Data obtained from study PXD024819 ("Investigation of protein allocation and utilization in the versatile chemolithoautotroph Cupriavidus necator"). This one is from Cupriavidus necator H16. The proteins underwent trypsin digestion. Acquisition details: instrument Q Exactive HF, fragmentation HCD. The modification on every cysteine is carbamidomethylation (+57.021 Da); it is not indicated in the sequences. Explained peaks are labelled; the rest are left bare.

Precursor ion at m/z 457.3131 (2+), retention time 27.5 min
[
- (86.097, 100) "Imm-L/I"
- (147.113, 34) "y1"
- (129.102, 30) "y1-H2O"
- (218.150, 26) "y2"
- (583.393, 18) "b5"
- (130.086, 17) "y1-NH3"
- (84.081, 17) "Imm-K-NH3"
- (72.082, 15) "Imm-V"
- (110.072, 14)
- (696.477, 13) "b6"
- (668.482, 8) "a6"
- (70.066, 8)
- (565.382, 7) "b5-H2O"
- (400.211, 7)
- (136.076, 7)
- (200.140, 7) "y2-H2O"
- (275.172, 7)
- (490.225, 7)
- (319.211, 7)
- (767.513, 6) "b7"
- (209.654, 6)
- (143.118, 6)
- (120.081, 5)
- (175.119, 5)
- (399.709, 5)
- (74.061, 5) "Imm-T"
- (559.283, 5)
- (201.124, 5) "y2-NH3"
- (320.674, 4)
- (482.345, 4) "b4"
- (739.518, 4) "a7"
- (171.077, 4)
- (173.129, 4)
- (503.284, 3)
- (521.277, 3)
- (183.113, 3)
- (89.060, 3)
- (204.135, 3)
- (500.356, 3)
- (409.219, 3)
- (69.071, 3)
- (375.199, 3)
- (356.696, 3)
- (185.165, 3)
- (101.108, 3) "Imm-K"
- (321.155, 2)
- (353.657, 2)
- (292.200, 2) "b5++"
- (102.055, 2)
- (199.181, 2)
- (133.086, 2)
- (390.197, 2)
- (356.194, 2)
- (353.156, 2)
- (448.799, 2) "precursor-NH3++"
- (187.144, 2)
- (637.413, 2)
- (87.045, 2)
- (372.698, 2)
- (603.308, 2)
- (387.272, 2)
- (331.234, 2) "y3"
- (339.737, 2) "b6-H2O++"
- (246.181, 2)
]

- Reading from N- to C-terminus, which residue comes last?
  The residue is lysine (K).

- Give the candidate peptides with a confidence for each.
  RVLITIAK
Confidence: 99%
Alternative assignments: none close

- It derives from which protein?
  MarR family transcriptional regulator (H16_B0559, Q0K3R8), residues 145 to 152.

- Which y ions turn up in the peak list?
  y1, y2 and y3.

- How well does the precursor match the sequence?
  We calculate m/z 457.3133, so the error is -0.4 ppm.